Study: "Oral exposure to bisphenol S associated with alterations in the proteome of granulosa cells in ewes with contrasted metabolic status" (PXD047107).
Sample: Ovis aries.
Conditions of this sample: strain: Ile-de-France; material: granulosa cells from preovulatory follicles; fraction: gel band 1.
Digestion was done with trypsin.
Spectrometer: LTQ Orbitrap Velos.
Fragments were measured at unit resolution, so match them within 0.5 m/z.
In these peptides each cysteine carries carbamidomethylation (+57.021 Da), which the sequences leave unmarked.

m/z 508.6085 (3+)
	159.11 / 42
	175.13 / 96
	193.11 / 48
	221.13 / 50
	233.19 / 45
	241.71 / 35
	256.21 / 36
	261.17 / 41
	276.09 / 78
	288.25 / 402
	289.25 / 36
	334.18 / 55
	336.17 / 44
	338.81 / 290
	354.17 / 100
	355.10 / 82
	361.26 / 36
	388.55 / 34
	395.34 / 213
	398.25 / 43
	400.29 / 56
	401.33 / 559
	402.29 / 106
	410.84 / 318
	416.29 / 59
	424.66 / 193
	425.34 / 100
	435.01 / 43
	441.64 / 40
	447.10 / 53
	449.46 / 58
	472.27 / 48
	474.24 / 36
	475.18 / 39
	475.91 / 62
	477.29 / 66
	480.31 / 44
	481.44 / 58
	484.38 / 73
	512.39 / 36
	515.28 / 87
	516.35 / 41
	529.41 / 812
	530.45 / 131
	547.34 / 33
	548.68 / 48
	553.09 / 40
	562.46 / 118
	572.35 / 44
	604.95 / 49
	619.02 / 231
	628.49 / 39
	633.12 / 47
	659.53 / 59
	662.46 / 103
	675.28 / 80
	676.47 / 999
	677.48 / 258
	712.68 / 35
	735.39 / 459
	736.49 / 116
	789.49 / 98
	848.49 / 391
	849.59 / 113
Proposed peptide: GRWDGYLFQLLR
Confidence: firm
Modifications: none
Chemical formula: C72H106N20O17
Explained intensity: 71%
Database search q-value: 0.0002
Matched peaks:
676.47 y5+
529.41 y4+
401.33 y3+
735.39 b6+
288.25 y2+
848.49 b7+
338.81 y5++
677.48 y5+ 13C
619.02 b10++
395.34 y6++
424.66 b7++
530.45 y4+ 13C
562.46 b9++
736.49 b6+ 13C
849.59 b7+ 13C
402.29 y3+ 13C
789.49 y6+
175.13 y1+
515.28 b4+
400.29 b3+
572.35 b5+
159.11 imm W
516.35 b4+ 13C
512.39 y4-NH3+